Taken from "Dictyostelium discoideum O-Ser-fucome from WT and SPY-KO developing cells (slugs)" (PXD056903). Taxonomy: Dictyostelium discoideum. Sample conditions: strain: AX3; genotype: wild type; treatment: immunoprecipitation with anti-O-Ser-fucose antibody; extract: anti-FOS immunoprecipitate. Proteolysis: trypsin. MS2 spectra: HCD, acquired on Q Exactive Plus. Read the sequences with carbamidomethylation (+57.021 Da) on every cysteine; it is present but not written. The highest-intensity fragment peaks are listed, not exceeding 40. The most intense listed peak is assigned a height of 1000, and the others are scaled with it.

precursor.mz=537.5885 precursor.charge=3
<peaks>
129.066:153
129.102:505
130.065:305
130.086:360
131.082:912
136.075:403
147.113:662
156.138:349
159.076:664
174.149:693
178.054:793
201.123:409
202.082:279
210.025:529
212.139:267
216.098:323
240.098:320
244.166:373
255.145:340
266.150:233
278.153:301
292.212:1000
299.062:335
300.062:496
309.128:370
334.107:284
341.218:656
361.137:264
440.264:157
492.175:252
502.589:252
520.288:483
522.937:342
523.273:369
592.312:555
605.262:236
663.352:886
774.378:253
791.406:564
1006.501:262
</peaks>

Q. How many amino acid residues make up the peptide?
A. 15 residues long.

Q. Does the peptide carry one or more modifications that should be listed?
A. Modifications to report: none.

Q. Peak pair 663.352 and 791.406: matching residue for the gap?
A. Gap of 128.054 observed, consistent with residue mass 128.059 for glutamine (Q).

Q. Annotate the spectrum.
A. y1 at 147.113, y2 at 278.153, y5 at 592.312, y6 at 663.352, y7 at 791.406, y9 at 1006.501, b2 at 159.076, b4 at 361.137, b5 at 492.175, b6 at 605.262, y1-H2O at 129.102, y1-NH3 at 130.086, y7-NH3 at 774.378, a2 at 131.082, internal-SDM at 334.107

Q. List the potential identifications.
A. SASDMISQQASNLMK (prob. 99%)

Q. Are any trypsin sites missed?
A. None.